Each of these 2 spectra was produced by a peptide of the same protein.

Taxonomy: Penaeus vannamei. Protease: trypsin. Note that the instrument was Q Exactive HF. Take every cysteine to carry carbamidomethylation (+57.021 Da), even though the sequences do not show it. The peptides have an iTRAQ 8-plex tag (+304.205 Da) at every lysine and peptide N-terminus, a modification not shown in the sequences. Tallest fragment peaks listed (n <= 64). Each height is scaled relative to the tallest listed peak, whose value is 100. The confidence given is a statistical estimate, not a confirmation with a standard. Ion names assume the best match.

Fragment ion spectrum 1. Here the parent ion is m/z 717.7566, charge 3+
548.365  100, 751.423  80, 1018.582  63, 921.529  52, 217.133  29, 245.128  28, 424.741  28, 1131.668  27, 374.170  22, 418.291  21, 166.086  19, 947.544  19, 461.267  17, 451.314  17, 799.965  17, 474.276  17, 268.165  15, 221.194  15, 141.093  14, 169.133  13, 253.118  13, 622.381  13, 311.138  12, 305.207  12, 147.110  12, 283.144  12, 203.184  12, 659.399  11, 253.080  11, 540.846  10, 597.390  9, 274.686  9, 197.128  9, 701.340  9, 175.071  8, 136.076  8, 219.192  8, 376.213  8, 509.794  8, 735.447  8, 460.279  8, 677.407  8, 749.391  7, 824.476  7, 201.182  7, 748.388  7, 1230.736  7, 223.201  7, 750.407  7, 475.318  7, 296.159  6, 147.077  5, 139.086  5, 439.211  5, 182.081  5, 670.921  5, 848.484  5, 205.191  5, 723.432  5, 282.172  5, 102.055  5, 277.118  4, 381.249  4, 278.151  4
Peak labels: Imm-E (102.055) | internal-PV-CO (169.133) | internal-PV (197.128) | internal-PF-CO (217.133) | internal-PF (245.128) | internal-PVA (268.165) | y2^2+ (274.686) | internal-FE (277.118) | internal-FEP (374.170) | internal-PVAL (381.249) | b1 (418.291) | y1 (451.314) | y5^2+ (461.267) | b2 (475.318) | y2 (548.365) | b3 (622.381) | y3-H2O (659.399) | y3 (677.407) | a4 (723.432) | b4 (751.423) | y4 (824.476) | b5 (848.484) | y5 (921.529) | b6 (947.544) | b7 (1018.582) | b8 (1131.668) | b9 (1230.736)
Candidate: LGFEPVALVPFEPK (prob. 99%)

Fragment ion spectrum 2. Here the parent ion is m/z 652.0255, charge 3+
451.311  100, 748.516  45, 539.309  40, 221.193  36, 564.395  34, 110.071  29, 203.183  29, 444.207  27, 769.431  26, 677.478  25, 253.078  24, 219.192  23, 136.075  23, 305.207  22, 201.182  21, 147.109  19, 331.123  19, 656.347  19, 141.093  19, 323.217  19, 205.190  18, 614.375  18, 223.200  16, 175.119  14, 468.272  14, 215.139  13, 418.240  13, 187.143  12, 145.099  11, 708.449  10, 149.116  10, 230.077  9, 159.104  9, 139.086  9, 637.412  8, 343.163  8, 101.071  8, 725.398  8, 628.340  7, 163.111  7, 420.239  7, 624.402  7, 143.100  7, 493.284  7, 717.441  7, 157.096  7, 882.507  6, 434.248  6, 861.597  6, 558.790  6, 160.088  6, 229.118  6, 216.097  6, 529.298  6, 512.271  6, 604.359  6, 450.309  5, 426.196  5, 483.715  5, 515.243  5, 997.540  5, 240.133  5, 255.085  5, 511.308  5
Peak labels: Imm-Q (101.071) | Imm-Y (136.075) | internal-SGA (216.097) | tag ion (305.207) | internal-DSGA (331.123) | y1 (451.311) | b2 (493.284) | y2 (614.375) | b3 (656.347) | y3-NH3 (725.398) | b4 (769.431) | b5 (882.507) | b6 (997.540)
Candidate: STYLLDSGAQYK (prob. 99%)

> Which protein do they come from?
Xaa-Pro aminopeptidase 2 (C7M84_012074, A0A423UA16).

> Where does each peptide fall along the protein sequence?
STYLLDSGAQYK (341-352), LGFEPVALVPFEPK (478-491).

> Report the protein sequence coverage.
Sequence coverage: 26/542 residues, 5%.